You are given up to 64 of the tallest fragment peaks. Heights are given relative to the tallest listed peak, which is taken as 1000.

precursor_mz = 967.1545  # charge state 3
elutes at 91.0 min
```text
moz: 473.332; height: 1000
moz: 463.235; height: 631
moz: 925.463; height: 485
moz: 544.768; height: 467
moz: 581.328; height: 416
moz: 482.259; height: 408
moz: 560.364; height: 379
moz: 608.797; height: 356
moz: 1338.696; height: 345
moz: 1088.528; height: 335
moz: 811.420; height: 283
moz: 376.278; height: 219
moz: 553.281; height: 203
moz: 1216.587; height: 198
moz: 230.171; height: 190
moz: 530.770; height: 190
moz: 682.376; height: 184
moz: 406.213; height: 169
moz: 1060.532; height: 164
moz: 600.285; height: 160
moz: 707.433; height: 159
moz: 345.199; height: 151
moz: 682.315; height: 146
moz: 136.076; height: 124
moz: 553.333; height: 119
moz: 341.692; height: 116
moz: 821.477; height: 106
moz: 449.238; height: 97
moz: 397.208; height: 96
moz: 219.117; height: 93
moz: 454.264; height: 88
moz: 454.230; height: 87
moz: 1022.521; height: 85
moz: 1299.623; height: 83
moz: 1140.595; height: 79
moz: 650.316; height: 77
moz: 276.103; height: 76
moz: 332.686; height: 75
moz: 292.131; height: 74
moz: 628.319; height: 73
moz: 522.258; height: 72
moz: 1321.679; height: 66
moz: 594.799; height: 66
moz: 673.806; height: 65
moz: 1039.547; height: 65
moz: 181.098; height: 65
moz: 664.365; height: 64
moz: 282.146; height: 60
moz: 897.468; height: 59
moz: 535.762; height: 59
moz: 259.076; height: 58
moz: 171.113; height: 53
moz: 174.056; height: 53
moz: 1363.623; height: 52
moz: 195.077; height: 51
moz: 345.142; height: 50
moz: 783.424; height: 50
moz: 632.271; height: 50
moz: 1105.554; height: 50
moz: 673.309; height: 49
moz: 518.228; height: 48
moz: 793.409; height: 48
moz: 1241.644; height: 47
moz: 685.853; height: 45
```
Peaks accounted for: 136.076 is Imm-Y, 230.171 is whole tag, 276.103 is QM(ox) internal, 292.131 is YQ internal, 332.686 is b(4)-H2O++, 341.692 is b(4)++, 345.142 is TEN internal, 345.199 is b(1), 376.278 is y(1), 397.208 is b(5)-H2O++, 406.213 is b(5)++, 454.230 is b(6)-H2O++, 454.264 is a(2), 463.235 is b(6)++, 473.332 is y(2), 482.259 is b(2), 518.228 is PTTW(diox) internal, 535.762 is b(7)-H2O++, 544.768 is b(7)++, 553.333 is a(3), 560.364 is y(3), 581.328 is b(3), 600.285 is b(8)-NH3++, 608.797 is b(8)++, 632.271 is PTTW(diox)N internal, 664.365 is b(4)-H2O, 673.309 is b(9)-H2O++, 673.806 is b(9)-NH3++, 682.315 is b(9)++, 682.376 is b(4), 707.433 is y(4), 783.424 is a(5), 793.409 is b(5)-H2O, 811.420 is b(5), 821.477 is y(5), 897.468 is y(13)-H2O++, 925.463 is b(6), 1022.521 is y(6)-NH3, 1039.547 is y(6), 1060.532 is a(7), 1088.528 is b(7), 1140.595 is y(7), 1216.587 is b(8), 1241.644 is y(8), 1299.623 is b(9)-CH4SO, 1321.679 is y(9)-NH3, 1338.696 is y(9), 1363.623 is b(9)
Peptide candidates:
  (tmt)-DHVTENYQM(ox)VVPTTW(diox)NFSPK(tmt) (confidence 0.90)
Modifications: a TMT 6/10/11-plex tag on the N-terminus, oxidation on M9, dioxidation on W15 and a TMT 6/10/11-plex tag on K20
Precursor error: +5.3 ppm
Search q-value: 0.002
From protein: Hydrogen:quinone oxidoreductase (Dhaf_2742, B8FWF6)
Position in protein: 441-460
Protein's organism: Desulfitobacterium hafniense
Order not shown by the fragments: none

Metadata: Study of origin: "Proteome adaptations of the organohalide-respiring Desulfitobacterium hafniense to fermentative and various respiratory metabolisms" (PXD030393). The biological source of the sample is Desulfitobacterium hafniense DCB-2. The sample: strain: DCB-2; material: cells; extract: OFF-Gel peptide fraction; fraction: 05. Peptides were generated by digestion with trypsin. The fragmentation method was HCD, and the measurements were made on Orbitrap Fusion Lumos.